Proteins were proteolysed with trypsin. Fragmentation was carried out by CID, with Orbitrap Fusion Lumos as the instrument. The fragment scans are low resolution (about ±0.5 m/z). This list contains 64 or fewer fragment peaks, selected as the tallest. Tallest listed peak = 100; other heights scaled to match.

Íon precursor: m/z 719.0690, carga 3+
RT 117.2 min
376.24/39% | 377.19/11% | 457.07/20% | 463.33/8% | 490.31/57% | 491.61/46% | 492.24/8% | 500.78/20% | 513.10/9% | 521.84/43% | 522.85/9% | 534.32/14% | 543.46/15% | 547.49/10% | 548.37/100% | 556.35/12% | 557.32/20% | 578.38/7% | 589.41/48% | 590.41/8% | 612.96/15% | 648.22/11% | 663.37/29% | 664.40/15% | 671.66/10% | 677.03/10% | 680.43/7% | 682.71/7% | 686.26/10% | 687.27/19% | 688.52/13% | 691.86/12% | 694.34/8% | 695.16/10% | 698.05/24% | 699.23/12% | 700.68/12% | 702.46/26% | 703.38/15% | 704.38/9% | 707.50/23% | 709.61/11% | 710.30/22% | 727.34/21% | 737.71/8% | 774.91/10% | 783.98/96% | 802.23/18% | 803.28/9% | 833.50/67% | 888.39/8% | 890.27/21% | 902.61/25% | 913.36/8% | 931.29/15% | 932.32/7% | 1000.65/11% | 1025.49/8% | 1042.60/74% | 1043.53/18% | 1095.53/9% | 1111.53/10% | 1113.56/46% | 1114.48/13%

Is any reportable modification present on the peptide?
Yes, this peptide carries a TMT 6/10/11-plex tag on the N-terminus and a TMT 6/10/11-plex tag on K16.

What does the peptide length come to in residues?
16 amino acid residues.

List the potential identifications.
1. (+229.16)-AGHVGFDSLPDQLVNK(+229.16) (confidence 0.99)

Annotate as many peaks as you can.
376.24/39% y1 | 377.19/11% y1 isotope | 457.07/20% ? | 463.33/8% ? | 490.31/57% y2 | 491.61/46% ? | 492.24/8% ? | 500.78/20% b8++ | 513.10/9% ? | 521.84/43% y7++ | 522.85/9% ? | 534.32/14% ? | 543.46/15% ? | 547.49/10% ? | 548.37/100% b9-H2O++ | 556.35/12% ? | 557.32/20% b9++ | 578.38/7% y8++ | 589.41/48% y3 | 590.41/8% y3 isotope | 612.96/15% ? | 648.22/11% ? | 663.37/29% b11++ | 664.40/15% ? | 671.66/10% ? | 677.03/10% ? | 680.43/7% ? | 682.71/7% ? | 686.26/10% ? | 687.27/19% ? | 688.52/13% ? | 691.86/12% ? | 694.34/8% ? | 695.16/10% ? | 698.05/24% ? | 699.23/12% ? | 700.68/12% ? | 702.46/26% y4 | 703.38/15% y4 isotope | 704.38/9% ? | 707.50/23% ? | 709.61/11% ? | 710.30/22% ? | 727.34/21% b12++ | 737.71/8% ? | 774.91/10% b13-H2O++ | 783.98/96% b13++ | 802.23/18% ? | 803.28/9% ? | 833.50/67% b14++ | 888.39/8% ? | 890.27/21% ? | 902.61/25% ? | 913.36/8% b7 | 931.29/15% ? | 932.32/7% ? | 1000.65/11% ? | 1025.49/8% ? | 1042.60/74% y7 | 1043.53/18% y7 isotope | 1095.53/9% b9-H2O | 1111.53/10% ? | 1113.56/46% b9 | 1114.48/13% b9 isotope

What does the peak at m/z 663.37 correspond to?
That peak, m/z 663.37, is b11++: the first 11 residues (AGHVGFDSLPD), charge 2+.

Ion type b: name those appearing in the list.
b7, b8, b9, b11, b12, b13 and b14.

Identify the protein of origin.
Septin-6 (SEPTIN6, Q14141), residues 20 to 35.